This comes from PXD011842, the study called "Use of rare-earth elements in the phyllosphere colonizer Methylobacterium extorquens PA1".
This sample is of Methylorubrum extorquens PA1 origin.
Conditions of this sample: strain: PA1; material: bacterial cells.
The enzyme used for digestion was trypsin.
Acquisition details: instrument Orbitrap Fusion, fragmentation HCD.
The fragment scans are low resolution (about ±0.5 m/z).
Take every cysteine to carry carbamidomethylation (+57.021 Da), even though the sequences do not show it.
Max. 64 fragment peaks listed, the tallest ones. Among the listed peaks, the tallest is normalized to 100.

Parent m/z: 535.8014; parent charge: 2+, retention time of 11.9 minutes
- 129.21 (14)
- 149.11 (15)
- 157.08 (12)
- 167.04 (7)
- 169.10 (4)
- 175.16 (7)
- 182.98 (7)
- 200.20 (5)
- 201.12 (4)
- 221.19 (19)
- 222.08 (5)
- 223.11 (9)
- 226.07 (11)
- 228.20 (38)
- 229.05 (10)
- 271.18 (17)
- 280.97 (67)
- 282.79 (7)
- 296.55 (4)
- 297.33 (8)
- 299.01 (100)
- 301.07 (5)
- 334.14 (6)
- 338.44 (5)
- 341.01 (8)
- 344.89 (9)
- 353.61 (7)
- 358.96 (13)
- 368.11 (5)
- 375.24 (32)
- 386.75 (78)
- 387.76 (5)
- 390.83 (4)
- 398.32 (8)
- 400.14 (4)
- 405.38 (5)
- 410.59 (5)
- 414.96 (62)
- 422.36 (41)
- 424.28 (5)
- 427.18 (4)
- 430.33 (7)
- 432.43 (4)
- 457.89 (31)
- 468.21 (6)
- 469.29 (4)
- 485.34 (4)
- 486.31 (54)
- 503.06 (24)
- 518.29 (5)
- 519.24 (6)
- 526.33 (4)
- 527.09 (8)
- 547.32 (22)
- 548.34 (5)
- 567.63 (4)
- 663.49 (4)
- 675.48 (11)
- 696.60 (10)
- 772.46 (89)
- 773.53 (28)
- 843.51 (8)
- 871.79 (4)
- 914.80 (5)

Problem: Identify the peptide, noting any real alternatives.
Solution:
  VGAAPKGDLSR: confident

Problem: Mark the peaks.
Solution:
* 129.21 = a2
* 157.08 = b2
* 175.16 = y1
* 200.20 = a3
* 228.20 = b3
* 271.18 = a4
* 299.01 = b4
* 375.24 = y3
* 386.75 = y7²⁺
* 422.36 = y8²⁺
* 457.89 = y9²⁺
* 486.31 = y10²⁺
* 527.09 = prec-H2O²⁺
* 547.32 = y5
* 548.34 = y5 iso1
* 675.48 = y6
* 772.46 = y7
* 773.53 = y7 iso1
* 843.51 = y8

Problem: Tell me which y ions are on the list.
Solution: y1, y3, y5, y6, y7, y8, y9 and y10.

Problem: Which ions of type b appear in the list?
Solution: b2, b3 and b4.

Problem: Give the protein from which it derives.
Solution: Thioredoxin (trxA, A0A1S1P312), residues 90 to 100.

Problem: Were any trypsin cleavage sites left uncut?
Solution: Total missed: 1 (after K6).